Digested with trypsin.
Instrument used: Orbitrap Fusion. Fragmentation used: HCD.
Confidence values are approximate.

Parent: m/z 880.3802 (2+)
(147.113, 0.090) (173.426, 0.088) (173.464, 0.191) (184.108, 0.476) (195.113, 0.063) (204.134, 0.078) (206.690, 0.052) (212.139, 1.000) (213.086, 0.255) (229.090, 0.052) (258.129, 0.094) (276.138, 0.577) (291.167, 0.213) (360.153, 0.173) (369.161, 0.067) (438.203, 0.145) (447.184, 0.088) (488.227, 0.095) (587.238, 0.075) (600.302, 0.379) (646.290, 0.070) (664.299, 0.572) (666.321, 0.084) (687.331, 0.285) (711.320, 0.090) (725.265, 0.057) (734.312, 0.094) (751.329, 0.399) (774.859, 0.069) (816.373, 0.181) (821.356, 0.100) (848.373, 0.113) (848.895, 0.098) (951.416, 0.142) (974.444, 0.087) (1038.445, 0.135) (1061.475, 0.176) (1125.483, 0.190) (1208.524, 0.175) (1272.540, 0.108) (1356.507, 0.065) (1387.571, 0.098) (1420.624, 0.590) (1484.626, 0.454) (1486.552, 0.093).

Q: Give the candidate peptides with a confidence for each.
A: M(+15.99)KPDFSSAESPEM(+15.99)SGK, near certain

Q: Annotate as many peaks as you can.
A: 147.11 [y1+ +K], 204.13 [y2+ +G], 291.17 [y3+ +S], 438.20 [y4+ +M(+15.99)], 664.30 [y6+ +PE], 751.33 [y7+ +S], 951.42 [y9+ +AE], 1038.45 [y10+ +S], 1125.48 [y11+ +S], 1272.54 [y12+ +F], 1387.57 [y13+ +D], 1484.63 [y14+ +P], 276.14 [b2+ +M(+15.99)K], 600.30 [y6-CH4SO+], 646.29 [y6-H2O+], 687.33 [y7-CH4SO+], 816.37 [y8-CH4SO+], 974.44 [y10-CH4SO+], 1061.48 [y11-CH4SO+], 1420.62 [y14-CH4SO+], 212.14 [b2-CH4SO+], 258.13 [b2-H2O+], 360.15 [internal PDF]

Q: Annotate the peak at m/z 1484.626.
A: The ion y14+ gives the peak at m/z 1484.626; it corresponds to the last 14 residues (PDFSSAESPEMSGK), charge 1+.